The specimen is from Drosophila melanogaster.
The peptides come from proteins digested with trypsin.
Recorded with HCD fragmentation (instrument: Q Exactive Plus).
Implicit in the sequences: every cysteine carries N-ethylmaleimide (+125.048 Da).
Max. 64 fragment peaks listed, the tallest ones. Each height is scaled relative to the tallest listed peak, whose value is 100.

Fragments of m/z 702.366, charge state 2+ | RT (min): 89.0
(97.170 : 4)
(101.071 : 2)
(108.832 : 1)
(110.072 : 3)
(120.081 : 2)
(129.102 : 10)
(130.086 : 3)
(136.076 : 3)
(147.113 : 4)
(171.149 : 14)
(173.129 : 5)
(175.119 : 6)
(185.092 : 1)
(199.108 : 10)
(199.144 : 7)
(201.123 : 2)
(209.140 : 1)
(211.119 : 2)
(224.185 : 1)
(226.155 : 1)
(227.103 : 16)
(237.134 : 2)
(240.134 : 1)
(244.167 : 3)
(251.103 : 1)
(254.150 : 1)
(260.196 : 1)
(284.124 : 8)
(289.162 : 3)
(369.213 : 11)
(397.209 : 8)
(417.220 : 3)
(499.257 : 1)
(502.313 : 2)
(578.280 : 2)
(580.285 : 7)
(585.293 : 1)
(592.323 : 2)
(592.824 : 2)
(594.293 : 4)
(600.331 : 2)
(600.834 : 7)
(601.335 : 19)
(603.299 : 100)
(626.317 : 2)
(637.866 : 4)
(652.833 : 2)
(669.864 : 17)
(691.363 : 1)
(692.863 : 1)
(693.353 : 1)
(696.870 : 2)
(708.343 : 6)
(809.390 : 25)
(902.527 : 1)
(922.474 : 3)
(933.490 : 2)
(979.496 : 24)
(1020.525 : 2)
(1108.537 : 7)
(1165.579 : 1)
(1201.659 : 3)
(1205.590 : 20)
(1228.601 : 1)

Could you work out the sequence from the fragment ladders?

Neutral mass 1402.717 Da (precursor m/z 702.366, 2+).

y ions, from the C-terminus, starting at water plus a proton (19.018):
y1 175.119: +156.101 = R
y2 289.162: +114.043 = N
y3 417.220: +128.058 = Q
y4 580.285: +163.065 = Y
y5 708.343: +128.058 = Q
y6 809.390: +101.047 = T
y7 922.474: +113.084 = L/I
y8 979.496: +57.022 = G
y9 1108.537: +129.041 = E
y10 1205.590: +97.053 = P
End of the y ladder to MH+: 198.13 = maybe V + V

These singly charged ions give only part of the sequence: [gap 198.13]PEGLTQYQNR. Each L may be isoleucine.

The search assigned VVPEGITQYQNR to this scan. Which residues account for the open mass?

VV weighs 198.137, for the gap of 198.13.
The peptide's calculated mass is 1402.720 Da.

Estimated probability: 0.99
Identified fragments:
imm(Q)	101.07
imm(Y)	136.08
a2	171.15
y1	175.12
int PE-CO	199.11
b2	199.14
int PE	227.10
int PEG	284.12
y2	289.16
int PEGI	397.21
y3	417.22
y4	580.29
y10-H2O 2+	594.29
y10 2+	603.30
int PEGITQ	626.32
y11 2+	652.83
y5	708.34
y6	809.39
y7	922.47
y8	979.50
y9	1108.54
y10	1205.59